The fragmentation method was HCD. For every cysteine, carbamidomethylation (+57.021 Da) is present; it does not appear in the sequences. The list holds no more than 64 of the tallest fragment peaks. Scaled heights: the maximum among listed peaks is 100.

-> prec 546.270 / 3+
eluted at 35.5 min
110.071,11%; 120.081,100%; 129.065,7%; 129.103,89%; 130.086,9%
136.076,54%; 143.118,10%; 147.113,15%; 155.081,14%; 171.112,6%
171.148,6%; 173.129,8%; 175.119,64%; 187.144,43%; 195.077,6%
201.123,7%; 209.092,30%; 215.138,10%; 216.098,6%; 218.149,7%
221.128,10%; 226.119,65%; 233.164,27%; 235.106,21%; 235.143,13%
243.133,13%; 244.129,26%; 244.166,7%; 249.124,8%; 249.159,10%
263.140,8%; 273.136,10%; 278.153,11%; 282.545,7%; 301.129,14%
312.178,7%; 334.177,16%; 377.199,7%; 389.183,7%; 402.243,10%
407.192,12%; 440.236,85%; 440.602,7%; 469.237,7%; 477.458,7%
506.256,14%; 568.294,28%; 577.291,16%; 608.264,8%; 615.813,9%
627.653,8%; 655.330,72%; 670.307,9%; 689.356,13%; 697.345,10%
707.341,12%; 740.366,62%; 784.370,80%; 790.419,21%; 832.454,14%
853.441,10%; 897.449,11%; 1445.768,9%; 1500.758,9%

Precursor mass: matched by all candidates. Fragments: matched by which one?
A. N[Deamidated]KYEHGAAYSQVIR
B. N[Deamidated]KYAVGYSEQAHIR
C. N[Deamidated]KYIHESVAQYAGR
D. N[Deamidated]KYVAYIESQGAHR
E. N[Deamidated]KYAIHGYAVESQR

Option D: N[Deamidated]KYVAYIESQGAHR. For the b and y ions, the match counts are 5 for A, 7 for B, 5 for C, 15 for D and 6 for E.

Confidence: 0.90
Assigned peaks: y1 175.12, y2 312.18, y4 440.24, y5 568.29, y6 655.33, y7 784.37, y8 897.45, y11(2+) 615.81, y12(2+) 697.35, b2 244.13, b3 407.19, b4 506.26, b5 577.29, b6 740.37, b7 853.44, b2-H2O 226.12, b3-H2O 389.18, GA internal 129.07, VA-CO internal 143.12, VA internal 171.11, IE-CO internal 215.14, SQ internal 216.10, AY internal 235.11, YV-CO internal 235.14, IE internal 243.13, YV internal 263.14, YVA internal 334.18, immonium H 110.07, immonium Y 136.08